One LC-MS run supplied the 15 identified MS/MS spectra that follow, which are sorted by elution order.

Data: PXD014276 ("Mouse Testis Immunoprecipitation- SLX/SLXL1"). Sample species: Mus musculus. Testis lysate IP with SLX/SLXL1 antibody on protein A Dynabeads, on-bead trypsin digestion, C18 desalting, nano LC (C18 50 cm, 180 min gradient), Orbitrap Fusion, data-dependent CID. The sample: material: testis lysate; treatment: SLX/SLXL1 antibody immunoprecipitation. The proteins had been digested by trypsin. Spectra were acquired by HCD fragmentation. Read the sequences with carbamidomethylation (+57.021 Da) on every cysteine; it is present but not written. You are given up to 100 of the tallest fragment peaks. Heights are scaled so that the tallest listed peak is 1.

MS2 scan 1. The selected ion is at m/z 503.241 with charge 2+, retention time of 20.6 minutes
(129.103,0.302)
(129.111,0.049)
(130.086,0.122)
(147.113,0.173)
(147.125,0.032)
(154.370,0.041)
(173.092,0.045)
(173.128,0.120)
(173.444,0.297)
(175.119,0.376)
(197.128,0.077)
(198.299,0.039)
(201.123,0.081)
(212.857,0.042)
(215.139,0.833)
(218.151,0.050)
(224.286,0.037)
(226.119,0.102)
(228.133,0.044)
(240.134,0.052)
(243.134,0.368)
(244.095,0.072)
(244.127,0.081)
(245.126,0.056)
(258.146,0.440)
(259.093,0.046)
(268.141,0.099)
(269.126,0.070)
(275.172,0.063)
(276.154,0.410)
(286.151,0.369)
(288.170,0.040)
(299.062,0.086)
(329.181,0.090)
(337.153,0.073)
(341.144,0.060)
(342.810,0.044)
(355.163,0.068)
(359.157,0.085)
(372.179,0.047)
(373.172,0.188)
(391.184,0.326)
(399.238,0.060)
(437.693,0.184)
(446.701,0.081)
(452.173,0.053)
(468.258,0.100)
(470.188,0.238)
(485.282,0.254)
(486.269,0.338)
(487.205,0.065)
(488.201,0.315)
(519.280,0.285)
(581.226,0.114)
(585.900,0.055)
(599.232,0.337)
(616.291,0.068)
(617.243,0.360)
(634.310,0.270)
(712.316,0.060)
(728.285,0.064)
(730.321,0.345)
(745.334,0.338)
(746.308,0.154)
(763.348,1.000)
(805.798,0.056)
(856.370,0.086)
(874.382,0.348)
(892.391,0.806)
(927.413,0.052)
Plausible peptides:
- LEEDKDEK (confident)
Mods: none | Chemical formula: C41H68N10O19 | Share of listed intensity explained: 61% | Species: Mus musculus
Labelled peaks:
  147.113 y1
  276.154 y2
  391.184 y3
  519.280 y4
  634.310 y5
  763.348 y6
  892.391 y7
  446.701 y7++
  243.134 b2
  372.179 b3
  487.205 b4
  730.321 b6
  129.103 y1-H2O
  130.086 y1-NH3
  258.146 y2-H2O
  373.172 y3-H2O
  616.291 y5-H2O
  745.334 y6-H2O
  746.308 y6-NH3
  874.382 y7-H2O
  437.693 y7-H2O++
  712.316 b6-H2O
  215.139 a2
  259.093 EE internal
  359.157 DKD internal
  488.201 EDKD internal

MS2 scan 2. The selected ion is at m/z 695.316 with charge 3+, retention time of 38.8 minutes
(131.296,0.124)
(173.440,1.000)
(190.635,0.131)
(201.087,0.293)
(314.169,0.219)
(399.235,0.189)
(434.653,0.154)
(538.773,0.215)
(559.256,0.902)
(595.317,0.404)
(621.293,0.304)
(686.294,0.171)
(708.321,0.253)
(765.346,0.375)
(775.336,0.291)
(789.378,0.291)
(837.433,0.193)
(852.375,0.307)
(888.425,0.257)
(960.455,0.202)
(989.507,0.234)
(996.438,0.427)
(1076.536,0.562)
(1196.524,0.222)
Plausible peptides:
- SKGDCQVLAEGSSGSSQSGSR (probable)
Mods: only the fixed ones | Chemical formula: C79H134N28O36S | Share of listed intensity explained: 34% | Species: Mus musculus
Labelled peaks:
  621.293 y6
  708.321 y7
  765.346 y8
  852.375 y9
  996.438 y11
  1196.524 y13
  775.336 b7
  888.425 b8
  314.169 LAE internal

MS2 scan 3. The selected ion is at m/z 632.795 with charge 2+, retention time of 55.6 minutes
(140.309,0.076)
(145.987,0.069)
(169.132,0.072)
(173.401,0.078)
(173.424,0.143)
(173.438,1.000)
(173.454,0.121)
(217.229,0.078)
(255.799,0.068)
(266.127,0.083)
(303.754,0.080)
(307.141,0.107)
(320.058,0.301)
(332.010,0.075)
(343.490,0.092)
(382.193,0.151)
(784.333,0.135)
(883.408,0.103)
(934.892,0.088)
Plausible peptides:
- LMHVFASGDCK (probable)
Mods: only the fixed ones | Chemical formula: C54H85N15O16S2 | Share of listed intensity explained: 17% | Species: Mus musculus
Labelled peaks:
  307.141 y2
  784.333 y7
  883.408 y8
  382.193 b3

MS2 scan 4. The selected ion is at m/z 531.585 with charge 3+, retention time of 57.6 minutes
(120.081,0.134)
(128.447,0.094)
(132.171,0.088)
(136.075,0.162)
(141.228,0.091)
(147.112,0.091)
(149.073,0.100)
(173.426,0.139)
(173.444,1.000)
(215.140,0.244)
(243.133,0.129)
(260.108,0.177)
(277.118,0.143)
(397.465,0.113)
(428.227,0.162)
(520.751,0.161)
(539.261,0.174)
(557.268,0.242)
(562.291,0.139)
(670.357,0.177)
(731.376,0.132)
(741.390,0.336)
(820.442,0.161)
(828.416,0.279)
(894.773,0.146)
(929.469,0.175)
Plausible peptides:
- MQFEQTSAIESGHK (confident)
Mods: none | Chemical formula: C67H105N19O24S | Share of listed intensity explained: 53% | Species: Mus musculus
Labelled peaks:
  147.112 y1
  428.227 y4
  557.268 y5
  670.357 y6
  741.390 y7
  828.416 y8
  929.469 y9
  260.108 b2
  539.261 y5-H2O
  520.751 y10-NH3++
  215.140 IE-CO internal
  243.133 IE internal
  277.118 FE internal
  120.081 imm. F

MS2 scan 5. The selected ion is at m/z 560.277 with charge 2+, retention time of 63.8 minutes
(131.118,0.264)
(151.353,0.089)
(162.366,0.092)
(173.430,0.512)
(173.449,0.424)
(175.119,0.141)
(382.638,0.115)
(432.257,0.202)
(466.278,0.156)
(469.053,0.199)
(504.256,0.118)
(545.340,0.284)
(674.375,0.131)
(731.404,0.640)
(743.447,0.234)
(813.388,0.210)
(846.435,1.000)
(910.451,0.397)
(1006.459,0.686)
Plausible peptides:
- LCLGEDSLGR (probable)
Mods: only the fixed ones | Chemical formula: C45H78N14O17S | Share of listed intensity explained: 34% | Species: Mus musculus
Labelled peaks:
  175.119 y1
  432.257 y4
  846.435 y8
  1006.459 y9

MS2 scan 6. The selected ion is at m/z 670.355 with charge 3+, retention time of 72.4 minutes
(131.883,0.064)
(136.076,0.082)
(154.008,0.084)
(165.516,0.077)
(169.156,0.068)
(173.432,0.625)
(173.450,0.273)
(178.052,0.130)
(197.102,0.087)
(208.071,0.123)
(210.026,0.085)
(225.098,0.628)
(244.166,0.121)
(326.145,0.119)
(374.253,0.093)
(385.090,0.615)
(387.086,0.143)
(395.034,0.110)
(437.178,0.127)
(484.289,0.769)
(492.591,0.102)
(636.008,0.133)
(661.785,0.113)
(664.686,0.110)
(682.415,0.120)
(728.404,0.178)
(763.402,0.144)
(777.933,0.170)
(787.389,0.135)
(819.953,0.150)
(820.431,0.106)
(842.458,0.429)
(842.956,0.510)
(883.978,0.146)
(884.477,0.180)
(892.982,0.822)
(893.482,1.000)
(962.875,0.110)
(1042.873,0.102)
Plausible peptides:
- SHTEVLPYDERPLPVTR (probable)
Mods: none | Chemical formula: C89H141N25O28 | Share of listed intensity explained: 58% | Species: Mus musculus
Labelled peaks:
  484.289 y8++
  728.404 y12++
  777.933 y13++
  842.458 y14++
  892.982 y15++
  225.098 b2
  326.145 b3
  883.978 y15-H2O++
  884.477 y15-NH3++
  437.178 b4-H2O
  197.102 a2
  664.686 prec-NH3+++
  136.076 imm. Y
  842.956 y14++ 13C
  893.482 y15++ 13C

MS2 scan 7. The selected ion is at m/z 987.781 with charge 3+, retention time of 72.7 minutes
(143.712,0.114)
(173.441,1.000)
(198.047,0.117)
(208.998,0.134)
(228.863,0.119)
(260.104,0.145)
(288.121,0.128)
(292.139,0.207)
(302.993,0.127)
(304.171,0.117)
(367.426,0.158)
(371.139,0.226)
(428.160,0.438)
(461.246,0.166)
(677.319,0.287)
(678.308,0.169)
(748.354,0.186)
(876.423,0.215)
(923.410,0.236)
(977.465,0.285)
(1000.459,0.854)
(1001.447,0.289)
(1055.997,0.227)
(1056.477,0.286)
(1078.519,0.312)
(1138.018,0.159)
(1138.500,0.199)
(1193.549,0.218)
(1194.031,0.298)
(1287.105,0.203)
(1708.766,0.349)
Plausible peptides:
- EMQGLQFQPGHPSETSETTQASESQAR (probable)
Mods: none | Chemical formula: C121H189N37O48S | Share of listed intensity explained: 56% | Species: Mus musculus
Labelled peaks:
  461.246 y4
  677.319 y6
  748.354 y7
  876.423 y8
  977.465 y9
  1078.519 y10
  1708.766 y16
  923.410 y17++
  1000.459 y19++
  1138.018 y21++
  1287.105 y24++
  1193.549 y22-NH3++
  371.139 b3-H2O
  428.160 b4-H2O
  288.121 ASE internal
  292.139 PGH internal

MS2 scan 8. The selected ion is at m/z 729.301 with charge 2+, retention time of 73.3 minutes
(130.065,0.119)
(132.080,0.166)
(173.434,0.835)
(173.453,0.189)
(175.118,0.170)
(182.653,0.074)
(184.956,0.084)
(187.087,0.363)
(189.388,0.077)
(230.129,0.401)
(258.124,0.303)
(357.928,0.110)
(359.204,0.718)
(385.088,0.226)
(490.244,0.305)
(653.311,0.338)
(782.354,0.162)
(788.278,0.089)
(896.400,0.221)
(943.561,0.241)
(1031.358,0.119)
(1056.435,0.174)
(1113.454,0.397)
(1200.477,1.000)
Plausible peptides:
- AWSGCNEYMPSR (confident)
Mods: only the fixed ones | Chemical formula: C61H88N18O20S2 | Share of listed intensity explained: 62% | Species: Mus musculus
Labelled peaks:
  175.118 y1
  359.204 y3
  490.244 y4
  653.311 y5
  782.354 y6
  896.400 y7
  1056.435 y8
  1113.454 y9
  1200.477 y10
  258.124 b2
  788.278 b7-NH3
  230.129 a2

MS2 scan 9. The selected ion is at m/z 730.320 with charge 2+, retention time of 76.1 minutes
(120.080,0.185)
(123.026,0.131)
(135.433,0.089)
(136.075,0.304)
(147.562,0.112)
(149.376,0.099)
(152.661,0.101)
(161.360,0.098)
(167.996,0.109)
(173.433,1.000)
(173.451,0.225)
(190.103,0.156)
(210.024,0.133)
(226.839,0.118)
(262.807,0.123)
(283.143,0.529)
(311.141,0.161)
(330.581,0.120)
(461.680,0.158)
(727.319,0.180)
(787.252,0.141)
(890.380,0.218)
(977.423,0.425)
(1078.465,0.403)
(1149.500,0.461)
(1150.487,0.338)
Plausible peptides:
- FYATSYCTAYGR (probable)
Mods: only the fixed ones | Chemical formula: C66H90N16O20S | Share of listed intensity explained: 47% | Species: Mus musculus
Labelled peaks:
  727.319 y6
  890.380 y7
  977.423 y8
  1078.465 y9
  1149.500 y10
  311.141 b2
  283.143 a2
  120.080 imm. F
  136.075 imm. Y

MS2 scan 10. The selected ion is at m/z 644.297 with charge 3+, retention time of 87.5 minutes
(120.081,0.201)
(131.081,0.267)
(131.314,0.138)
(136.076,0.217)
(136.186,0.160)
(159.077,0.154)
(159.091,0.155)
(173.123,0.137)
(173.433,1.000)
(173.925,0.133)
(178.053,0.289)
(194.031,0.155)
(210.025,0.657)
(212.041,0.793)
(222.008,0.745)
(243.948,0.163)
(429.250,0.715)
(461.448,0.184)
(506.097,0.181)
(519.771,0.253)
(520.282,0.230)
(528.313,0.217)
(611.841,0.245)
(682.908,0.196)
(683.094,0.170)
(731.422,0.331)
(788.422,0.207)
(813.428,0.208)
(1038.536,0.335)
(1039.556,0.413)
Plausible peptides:
- SANPSCFEPEFHVPNAK (probable)
Mods: only the fixed ones | Chemical formula: C85H123N23O27S | Share of listed intensity explained: 23% | Species: Mus musculus
Labelled peaks:
  429.250 y4
  528.313 y5
  1038.536 y9
  519.771 y9++
  159.077 b2
  131.081 a2
  120.081 imm. F

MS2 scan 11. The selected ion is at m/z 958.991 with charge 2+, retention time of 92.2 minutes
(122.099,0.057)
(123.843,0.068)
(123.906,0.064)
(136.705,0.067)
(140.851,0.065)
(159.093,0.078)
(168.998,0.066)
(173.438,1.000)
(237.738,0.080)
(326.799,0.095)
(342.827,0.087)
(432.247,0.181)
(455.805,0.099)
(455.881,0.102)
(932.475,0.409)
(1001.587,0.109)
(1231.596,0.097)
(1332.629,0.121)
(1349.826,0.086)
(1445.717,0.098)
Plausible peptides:
- LAWTLTGNQPSSQTPTSK (probable)
Mods: none | Chemical formula: C83H133N23O29 | Share of listed intensity explained: 32% | Species: Mus musculus
Labelled peaks:
  432.247 y4
  932.475 y9
  1231.596 y12
  1332.629 y13
  1445.717 y14
  159.093 imm. W

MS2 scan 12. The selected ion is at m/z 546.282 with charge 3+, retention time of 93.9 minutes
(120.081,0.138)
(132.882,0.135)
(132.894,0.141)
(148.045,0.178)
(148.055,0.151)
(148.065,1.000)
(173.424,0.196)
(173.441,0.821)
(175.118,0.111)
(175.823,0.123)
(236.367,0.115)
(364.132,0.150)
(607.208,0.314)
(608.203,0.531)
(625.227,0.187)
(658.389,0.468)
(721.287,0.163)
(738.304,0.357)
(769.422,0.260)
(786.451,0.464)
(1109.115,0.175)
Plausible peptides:
- QHDEDILQIQELR (probable)
Mods: none | Chemical formula: C69H113N21O25 | Share of listed intensity explained: 49% | Species: Mus musculus
Labelled peaks:
  175.118 y1
  658.389 y5
  786.451 y6
  625.227 b5
  738.304 b6
  769.422 y6-NH3
  364.132 b3-NH3
  607.208 b5-H2O
  608.203 b5-NH3
  721.287 b6-NH3

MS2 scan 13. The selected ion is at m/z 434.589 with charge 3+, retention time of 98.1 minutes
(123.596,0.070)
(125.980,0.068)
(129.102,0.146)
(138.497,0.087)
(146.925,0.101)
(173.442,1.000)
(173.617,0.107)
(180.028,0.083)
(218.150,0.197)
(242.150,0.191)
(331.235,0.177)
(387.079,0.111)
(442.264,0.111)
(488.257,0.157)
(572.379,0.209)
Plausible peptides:
- KLDMLELQIAK (probable)
Mods: none | Chemical formula: C58H104N14O17S | Share of listed intensity explained: 35% | Species: Mus musculus
Labelled peaks:
  218.150 y2
  331.235 y3
  572.379 y5
  488.257 b4
  129.102 y1-H2O
  442.264 y4-NH3

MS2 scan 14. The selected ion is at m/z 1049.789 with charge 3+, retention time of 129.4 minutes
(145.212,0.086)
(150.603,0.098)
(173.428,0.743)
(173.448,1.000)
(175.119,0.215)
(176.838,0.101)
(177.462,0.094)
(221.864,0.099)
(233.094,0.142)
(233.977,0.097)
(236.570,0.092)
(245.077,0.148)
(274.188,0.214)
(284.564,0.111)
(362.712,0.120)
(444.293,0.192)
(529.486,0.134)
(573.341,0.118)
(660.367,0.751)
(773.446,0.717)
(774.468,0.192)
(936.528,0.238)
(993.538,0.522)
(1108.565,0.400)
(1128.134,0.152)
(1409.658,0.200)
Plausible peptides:
- TMATWGGSTQCALDEEGDEDGYLSEGIVR (probable)
Mods: only the fixed ones | Chemical formula: C130H199N35O52S2 | Share of listed intensity explained: 52% | Species: Mus musculus
Labelled peaks:
  175.119 y1
  274.188 y2
  444.293 y4
  573.341 y5
  660.367 y6
  773.446 y7
  993.538 y9
  1108.565 y10
  1409.658 y13
  233.094 b2
  245.077 DE internal

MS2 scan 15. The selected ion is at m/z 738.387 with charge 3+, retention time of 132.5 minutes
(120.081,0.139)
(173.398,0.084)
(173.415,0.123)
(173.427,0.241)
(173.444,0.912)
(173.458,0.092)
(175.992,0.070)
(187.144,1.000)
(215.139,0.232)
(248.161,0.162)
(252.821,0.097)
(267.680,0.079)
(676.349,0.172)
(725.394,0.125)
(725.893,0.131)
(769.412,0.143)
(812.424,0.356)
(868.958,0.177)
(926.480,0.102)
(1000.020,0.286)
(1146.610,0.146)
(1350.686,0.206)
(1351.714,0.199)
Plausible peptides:
- TIFDLSSVGFQGSDRLELTK (probable)
Mods: none | Chemical formula: C98H157N25O33 | Share of listed intensity explained: 58% | Species: Mus musculus
Labelled peaks:
  248.161 y2
  1146.610 y10
  1350.686 y12
  725.394 y13++
  812.424 y15++
  868.958 y16++
  926.480 y17++
  1000.020 y18++
  215.139 b2
  187.144 a2
  120.081 imm. F
  725.893 y13++ 13C